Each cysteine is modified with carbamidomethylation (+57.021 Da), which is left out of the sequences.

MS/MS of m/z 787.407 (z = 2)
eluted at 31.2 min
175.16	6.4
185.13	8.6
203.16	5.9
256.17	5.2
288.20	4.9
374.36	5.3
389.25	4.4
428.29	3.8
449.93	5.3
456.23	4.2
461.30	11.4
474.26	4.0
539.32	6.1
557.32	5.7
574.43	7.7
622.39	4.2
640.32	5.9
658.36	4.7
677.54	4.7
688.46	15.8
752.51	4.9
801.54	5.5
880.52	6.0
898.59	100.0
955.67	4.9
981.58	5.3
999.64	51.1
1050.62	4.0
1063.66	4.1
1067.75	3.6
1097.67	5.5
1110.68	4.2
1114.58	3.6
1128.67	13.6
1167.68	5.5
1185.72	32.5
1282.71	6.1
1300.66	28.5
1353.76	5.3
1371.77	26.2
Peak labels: 175.16 (a(2)) | 185.13 (b(2)-H2O) | 203.16 (b(2)) | 256.17 (b(3)-H2O) | 374.36 (y(4)) | 389.25 (b(4)) | 428.29 (b(5)-H2O) | 449.93 (y(9)^2) | 461.30 (y(5)) | 557.32 (b(6)-H2O) | 574.43 (y(6)) | 658.36 (b(7)-H2O) | 677.54 (y(14)-H2O^2) | 688.46 (y(7)) | 801.54 (y(8)) | 880.52 (y(9)-H2O) | 898.59 (y(9)) | 981.58 (y(10)-H2O) | 999.64 (y(10)) | 1110.68 (y(11)-H2O) | 1128.67 (y(11)) | 1167.68 (y(12)-H2O) | 1185.72 (y(12)) | 1282.71 (y(13)-H2O) | 1300.66 (y(13)) | 1353.76 (y(14)-H2O) | 1371.77 (y(14))
First choice: TTADGETPINLSGGLK
Probability: 0.99
Other candidates: nothing close
Modified residues: none
Molecular formula: C66H112N18O26
Monoisotopic mass: 1572.7995 Da
Explained intensity: 87%
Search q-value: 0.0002
Order taken from the database: G13-K16

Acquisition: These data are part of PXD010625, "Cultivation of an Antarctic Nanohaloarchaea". Sample details: run type: fraction series; organism: Candidatus Nanohaloarchaeum antarcticus with Halorubrum lacusprofundi (enrichment co-culture); material: cells (whole cell protein extract); extract: SDS-PAGE gel slice, in-gel trypsin digest; fraction: gel slice below 52 kDa. Digestion of the proteins employed trypsin. MS used: Orbitrap Fusion Lumos. Low-resolution MS/MS; allow 0.5 m/z on fragment masses.